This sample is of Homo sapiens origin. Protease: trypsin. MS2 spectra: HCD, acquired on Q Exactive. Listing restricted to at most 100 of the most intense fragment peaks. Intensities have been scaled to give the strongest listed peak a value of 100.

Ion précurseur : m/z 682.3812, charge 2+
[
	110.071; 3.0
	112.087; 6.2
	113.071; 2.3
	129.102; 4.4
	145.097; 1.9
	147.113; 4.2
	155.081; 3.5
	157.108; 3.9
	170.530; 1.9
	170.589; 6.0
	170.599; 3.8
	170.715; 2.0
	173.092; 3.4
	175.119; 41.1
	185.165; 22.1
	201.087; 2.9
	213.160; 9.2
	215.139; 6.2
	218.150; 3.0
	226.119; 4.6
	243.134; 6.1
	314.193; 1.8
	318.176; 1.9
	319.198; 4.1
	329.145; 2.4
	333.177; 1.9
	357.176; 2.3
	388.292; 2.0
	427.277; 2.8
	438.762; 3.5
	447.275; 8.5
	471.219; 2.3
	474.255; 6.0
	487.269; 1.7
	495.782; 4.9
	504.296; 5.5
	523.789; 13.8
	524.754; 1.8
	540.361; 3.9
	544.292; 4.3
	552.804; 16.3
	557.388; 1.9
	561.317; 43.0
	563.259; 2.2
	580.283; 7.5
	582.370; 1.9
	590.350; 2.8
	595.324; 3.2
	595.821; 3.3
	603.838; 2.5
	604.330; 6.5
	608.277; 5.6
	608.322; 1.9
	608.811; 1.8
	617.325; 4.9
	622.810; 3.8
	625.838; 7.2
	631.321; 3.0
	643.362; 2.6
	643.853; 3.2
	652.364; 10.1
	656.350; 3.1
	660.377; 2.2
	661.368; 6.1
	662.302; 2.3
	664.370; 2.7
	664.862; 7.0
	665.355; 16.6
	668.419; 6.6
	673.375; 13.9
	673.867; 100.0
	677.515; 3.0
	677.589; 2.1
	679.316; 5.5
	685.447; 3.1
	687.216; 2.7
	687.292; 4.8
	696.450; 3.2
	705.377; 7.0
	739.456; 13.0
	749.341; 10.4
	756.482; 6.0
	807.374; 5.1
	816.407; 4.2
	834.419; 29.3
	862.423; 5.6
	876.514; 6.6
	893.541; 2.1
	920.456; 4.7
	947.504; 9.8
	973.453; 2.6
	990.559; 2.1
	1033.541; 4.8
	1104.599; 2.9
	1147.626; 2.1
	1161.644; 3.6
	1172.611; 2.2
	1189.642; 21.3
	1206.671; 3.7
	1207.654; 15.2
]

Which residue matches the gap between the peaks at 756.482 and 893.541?
The observed gap, 137.059, agrees with the residue mass of histidine (H), 137.059.

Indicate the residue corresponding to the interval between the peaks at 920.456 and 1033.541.
A gap of 113.085 fits leucine or isoleucine (L/I), residue mass 113.084.

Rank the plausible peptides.
LENNHAQLLRR
Posterior probability: 99%

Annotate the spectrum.
110.071	imm H
112.087	imm R-NH3
157.108	y1-H2O
175.119	y1
215.139	a2
243.134	b2
314.193	y2-NH3
357.176	b3
427.277	y3-NH3
438.762	y7-NH3(2+)
447.275	y7(2+)
471.219	b4
495.782	y8-NH3(2+)
504.296	y8(2+)
540.361	y4-NH3
552.804	y9-NH3(2+)
557.388	y4
561.317	y9(2+)
580.283	a5
595.324	b10(2+)
595.821	b10(2+)+i
608.277	b5
617.325	y10-NH3(2+)
625.838	y10(2+)
668.419	y5-NH3
673.375	precursor-H2O(2+)
673.867	precursor-NH3(2+)
679.316	b6
685.447	y5
739.456	y6-NH3
756.482	y6
807.374	b7
876.514	y7-NH3
893.541	y7
920.456	b8
990.559	y8-NH3
1033.541	b9
1104.599	y9-NH3
1161.644	a10
1172.611	b10-NH3
1189.642	b10

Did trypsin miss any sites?
1, namely after R10.

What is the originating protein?
Caveolae-associated protein 2 (CAVIN2, O95810), residues 142 to 152.